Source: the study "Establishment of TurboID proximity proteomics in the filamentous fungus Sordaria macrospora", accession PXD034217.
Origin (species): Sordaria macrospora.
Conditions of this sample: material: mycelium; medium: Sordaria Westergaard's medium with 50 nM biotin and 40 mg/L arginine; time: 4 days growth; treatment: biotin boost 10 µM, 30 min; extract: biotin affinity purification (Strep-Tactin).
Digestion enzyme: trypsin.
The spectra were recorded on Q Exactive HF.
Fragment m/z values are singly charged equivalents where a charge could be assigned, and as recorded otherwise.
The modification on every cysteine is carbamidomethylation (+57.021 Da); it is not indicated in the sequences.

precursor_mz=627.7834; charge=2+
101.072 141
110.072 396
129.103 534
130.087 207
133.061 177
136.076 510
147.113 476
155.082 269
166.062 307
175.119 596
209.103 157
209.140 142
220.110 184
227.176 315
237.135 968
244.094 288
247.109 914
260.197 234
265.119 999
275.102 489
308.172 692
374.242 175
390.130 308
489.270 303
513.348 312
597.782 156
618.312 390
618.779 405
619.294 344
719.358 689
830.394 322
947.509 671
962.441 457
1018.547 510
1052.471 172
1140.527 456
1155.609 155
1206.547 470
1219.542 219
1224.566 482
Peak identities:
mz,ion
101.072,imm Q
129.103,y1-H2O
130.087,y1-NH3
136.076,imm Y
147.113,y1
260.197,y2
265.119,a2
275.102,b2-H2O
374.242,y3
390.130,b3-H2O
489.270,y4
618.312,y5
618.779,prec-H2O^2
719.358,y6
830.394,y7-NH3
962.441,y8
Peptide candidates:
1. EYDQTEDNIK, 90%
PTMs: none; Mass error: +8.8 ppm; Intensity explained: 42%; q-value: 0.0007; From protein: AAA+ ATPase domain-containing protein (SMACR_00315, A0A8S9A1C7); Protein positions: 40-49; Taxon: Sordaria macrospora; Order not shown by the fragments: E1-Y2, D3-Q4